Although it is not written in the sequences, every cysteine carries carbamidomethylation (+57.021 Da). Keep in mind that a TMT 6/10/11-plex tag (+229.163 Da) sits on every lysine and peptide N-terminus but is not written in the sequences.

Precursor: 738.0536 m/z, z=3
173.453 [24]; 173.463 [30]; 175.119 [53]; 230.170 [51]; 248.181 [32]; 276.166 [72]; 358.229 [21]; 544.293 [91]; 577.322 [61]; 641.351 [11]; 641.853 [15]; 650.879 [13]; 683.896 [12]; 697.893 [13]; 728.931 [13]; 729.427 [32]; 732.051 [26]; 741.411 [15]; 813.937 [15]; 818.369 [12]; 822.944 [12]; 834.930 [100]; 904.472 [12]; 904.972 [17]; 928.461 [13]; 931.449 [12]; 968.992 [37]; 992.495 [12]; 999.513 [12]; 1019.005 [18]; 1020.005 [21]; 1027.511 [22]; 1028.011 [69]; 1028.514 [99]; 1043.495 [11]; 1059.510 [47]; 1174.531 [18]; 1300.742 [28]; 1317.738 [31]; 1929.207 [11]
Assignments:
mz,ion
175.119,y1 +R
276.166,y2 +T
818.369,y6
931.449,y7 +L
1059.510,y8 +Q
1174.531,y9 +D
834.930,y11++ +HK
358.229,b1 +Q
544.293,b3 +AN(deam)
577.322,b6++ +HKD
641.351,b7++ +Q
697.893,b8++ +L
741.411,b9++ +S
822.944,b10++ +Y
904.472,b11++ +Y
968.992,b12++ +E
813.937,b10-H2O++
732.051,prec-H2O+++
230.170,whole tag
641.853,b7++ 13C
904.972,b11++ 13C
Top candidate: QAN(deam)HKDQLSYYETR
How sure: 98%
Lower-ranked matches: none in contention
Modifications: deamidation on N3 | Elemental formula: C91[13C]8H152N24[15N]2O31 | Precursor error: +2.9 ppm | Bonds covered: 11 of 13 | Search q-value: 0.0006 | Protein: Testis-specific expressed protein 55 (TEX55, Q96M34) | Protein positions: 353-366

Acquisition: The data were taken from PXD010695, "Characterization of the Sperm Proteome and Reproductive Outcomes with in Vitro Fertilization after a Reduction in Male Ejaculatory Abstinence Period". Sample organism: Homo sapiens. Sample conditions: material: sperm from semen; clinical group: normal. enzyme=trypsin. Instrument and fragmentation method: Orbitrap Fusion, HCD.